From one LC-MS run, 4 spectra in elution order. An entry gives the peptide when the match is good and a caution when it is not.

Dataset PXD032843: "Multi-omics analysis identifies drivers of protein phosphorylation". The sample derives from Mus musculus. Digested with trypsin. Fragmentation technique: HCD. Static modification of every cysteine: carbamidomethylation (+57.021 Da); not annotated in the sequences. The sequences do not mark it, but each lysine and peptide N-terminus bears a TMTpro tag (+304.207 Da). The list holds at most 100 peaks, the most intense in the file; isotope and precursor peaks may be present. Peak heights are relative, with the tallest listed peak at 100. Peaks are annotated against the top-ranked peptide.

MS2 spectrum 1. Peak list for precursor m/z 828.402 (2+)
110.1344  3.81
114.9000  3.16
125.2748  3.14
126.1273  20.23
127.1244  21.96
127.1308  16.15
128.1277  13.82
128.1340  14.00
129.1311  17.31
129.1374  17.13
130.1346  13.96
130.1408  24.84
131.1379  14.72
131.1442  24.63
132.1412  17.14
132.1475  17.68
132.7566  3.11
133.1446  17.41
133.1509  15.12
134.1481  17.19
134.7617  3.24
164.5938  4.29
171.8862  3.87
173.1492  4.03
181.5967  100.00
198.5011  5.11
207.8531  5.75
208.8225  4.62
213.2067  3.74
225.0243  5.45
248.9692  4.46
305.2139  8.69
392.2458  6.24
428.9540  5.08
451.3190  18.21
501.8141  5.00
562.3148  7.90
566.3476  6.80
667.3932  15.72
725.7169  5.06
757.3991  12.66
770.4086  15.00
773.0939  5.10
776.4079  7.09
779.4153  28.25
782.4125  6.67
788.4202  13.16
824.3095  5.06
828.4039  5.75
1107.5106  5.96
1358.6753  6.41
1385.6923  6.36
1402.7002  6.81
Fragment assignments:
451.32	y1
566.35	y2
667.39	y3
782.41	y4
392.25	b1
562.31	b3-H3PO4
776.41	b5-H3PO4
1107.51	b8-H3PO4
779.42	prec-H3PO4++
828.40	prec++
305.21	cleaved tag
126.13	reporter
127.12	reporter
127.13	reporter
128.13	reporter
128.13	reporter
129.13	reporter
129.14	reporter
130.13	reporter
130.14	reporter
131.14	reporter
131.14	reporter
132.14	reporter
132.15	reporter
133.14	reporter
133.15	reporter
134.15	reporter
Proposed sequence: STS(ph)VDDTDK (70%) / ST(ph)SVDDTDK (25%)
Localization is not certain.

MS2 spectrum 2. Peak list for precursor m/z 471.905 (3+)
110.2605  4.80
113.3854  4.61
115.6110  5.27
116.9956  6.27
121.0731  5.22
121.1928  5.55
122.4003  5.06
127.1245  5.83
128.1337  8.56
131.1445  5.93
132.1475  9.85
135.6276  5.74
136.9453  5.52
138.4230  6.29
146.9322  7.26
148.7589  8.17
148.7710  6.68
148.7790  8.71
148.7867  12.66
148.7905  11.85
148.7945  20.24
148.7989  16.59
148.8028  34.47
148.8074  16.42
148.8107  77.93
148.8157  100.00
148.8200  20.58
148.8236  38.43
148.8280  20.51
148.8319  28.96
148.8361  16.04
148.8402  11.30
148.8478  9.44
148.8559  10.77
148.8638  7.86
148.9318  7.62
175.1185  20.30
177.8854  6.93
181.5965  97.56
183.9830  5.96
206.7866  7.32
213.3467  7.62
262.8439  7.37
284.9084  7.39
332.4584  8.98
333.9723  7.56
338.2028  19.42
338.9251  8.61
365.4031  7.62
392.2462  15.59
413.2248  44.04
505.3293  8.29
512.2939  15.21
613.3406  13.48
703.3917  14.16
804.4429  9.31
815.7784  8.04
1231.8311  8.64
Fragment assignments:
175.12	y1
413.22	y3
512.29	y4
613.34	y5
392.25	b1
505.33	b2
703.39	b4-H3PO4
804.44	b5-H3PO4
127.12	reporter
128.13	reporter
131.14	reporter
132.15	reporter
Proposed sequence: SLS(ph)ETVTHR (98%)
Formula: C50[13C]7H98N15[15N]2O22P; Calculated monoisotopic mass: 1412.6985 Da; Bonds covered: 6 of 8; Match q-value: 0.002

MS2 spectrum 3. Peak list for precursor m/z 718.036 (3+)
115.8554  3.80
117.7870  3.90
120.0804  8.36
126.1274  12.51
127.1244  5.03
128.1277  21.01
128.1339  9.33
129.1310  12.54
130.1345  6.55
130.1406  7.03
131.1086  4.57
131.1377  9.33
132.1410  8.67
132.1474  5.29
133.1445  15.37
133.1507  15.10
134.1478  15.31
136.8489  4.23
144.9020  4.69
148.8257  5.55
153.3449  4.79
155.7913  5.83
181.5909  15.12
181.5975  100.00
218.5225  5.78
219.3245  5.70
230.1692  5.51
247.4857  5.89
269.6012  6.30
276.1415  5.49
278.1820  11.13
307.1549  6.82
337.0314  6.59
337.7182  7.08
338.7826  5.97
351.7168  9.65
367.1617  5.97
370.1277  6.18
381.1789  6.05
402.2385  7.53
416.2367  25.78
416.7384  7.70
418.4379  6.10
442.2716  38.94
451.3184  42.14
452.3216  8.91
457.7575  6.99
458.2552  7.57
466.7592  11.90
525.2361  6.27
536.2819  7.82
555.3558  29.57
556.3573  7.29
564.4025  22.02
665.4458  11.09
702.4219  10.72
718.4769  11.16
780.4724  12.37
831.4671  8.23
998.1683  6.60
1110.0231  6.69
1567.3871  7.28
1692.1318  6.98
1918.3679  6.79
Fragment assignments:
451.32	y1
564.40	y2
665.45	y3
780.47	y4
442.27	b1
555.36	b2
278.18	b2++
702.42	b3
351.72	b3++
831.47	b4
416.24	b4++
466.76	b5++
457.76	b5-H2O++
120.08	imm F
126.13	reporter
127.12	reporter
128.13	reporter
128.13	reporter
129.13	reporter
130.13	reporter
130.14	reporter
131.14	reporter
132.14	reporter
132.15	reporter
133.14	reporter
133.15	reporter
134.15	reporter
416.74	b4++ M+1
452.32	y1 M+1
458.26	b5-H2O++ M+1
556.36	b2 M+1
Proposed sequence: HLFETCS(ph)LDTLK (55%) / HLFET(ph)CSLDTLK (40%)
Localization is not certain.

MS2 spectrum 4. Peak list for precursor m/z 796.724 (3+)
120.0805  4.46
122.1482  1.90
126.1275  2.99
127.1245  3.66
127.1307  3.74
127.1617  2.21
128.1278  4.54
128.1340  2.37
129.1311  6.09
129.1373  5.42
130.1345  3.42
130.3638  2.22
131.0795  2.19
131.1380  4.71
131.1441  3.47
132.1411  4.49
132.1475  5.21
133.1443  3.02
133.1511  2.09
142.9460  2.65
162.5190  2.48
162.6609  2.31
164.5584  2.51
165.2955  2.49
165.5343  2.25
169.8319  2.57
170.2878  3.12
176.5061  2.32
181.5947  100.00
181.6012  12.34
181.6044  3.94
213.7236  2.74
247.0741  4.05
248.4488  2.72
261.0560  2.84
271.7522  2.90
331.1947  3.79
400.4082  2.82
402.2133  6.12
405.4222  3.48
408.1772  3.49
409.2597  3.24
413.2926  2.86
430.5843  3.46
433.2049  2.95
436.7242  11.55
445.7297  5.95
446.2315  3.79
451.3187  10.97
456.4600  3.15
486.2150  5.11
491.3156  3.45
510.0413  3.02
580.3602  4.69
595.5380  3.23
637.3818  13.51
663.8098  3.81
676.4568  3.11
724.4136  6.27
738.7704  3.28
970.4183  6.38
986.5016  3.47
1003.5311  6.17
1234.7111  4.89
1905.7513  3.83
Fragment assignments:
451.32	y1
580.36	y2
637.38	y3
724.41	y4
986.50	y6
491.32	b2
970.42	b6-H2O
1003.53	b7-H3PO4
120.08	imm F
126.13	reporter
127.12	reporter
127.13	reporter
128.13	reporter
128.13	reporter
129.13	reporter
129.14	reporter
130.13	reporter
131.14	reporter
131.14	reporter
132.14	reporter
132.15	reporter
133.14	reporter
133.15	reporter
Proposed sequence: SVS(ph)ENSLVAMDFSGEK (85%)
Formula: C87[13C]14H165N20[15N]4O37PS; Calculated monoisotopic mass: 2387.1577 Da; Bonds covered: 6 of 15; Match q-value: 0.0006